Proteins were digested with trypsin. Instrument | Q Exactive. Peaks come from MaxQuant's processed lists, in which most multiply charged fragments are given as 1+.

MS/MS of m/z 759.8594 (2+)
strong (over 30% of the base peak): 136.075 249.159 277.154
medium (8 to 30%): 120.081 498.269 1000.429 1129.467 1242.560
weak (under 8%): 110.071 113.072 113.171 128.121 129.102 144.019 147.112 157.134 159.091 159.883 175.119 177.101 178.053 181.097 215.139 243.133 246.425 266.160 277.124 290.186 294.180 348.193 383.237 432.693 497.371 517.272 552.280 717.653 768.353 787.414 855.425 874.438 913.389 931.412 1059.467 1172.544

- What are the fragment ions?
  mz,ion
147.112,y1
294.180,y2
498.269,y4
1000.429,y9
1129.467,y10
1242.560,y11
277.154,b2
129.102,y1-H2O
249.159,a2
215.139,internal IE-CO
243.133,internal IE
120.081,imm. F
136.075,imm. Y

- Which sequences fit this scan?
  YLIESGNEDGFFK
How sure: high

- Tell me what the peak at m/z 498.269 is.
  The annotation at m/z 498.269 is y4, which stands for the last 4 residues (GFFK), charge 1+.